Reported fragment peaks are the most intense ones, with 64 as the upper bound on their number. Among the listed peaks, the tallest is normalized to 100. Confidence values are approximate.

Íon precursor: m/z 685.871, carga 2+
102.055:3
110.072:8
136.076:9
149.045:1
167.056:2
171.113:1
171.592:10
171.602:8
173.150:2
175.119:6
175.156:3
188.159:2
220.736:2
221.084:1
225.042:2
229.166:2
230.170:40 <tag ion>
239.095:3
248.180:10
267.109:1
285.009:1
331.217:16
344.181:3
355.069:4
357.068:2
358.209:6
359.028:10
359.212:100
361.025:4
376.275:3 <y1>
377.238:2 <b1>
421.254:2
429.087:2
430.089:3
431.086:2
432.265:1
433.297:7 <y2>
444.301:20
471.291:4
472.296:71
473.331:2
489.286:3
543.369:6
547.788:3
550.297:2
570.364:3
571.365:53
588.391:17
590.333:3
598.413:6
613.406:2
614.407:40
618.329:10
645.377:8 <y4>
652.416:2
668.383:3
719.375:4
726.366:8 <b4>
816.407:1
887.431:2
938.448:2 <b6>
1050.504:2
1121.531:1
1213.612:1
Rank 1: [TMT6plex]-FSFDPDGK[TMT6plex], 35%
Measured neutral mass: 1369.727 Da

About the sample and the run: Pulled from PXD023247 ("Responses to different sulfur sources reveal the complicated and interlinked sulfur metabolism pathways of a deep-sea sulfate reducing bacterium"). The sample material stems from Oceanidesulfovibrio marinus. Sample details: run type: fraction series; strain: CS1; material: cells. Digest: trypsin. For these measurements the instrument was Q Exactive Plus and fragmentation was done by HCD.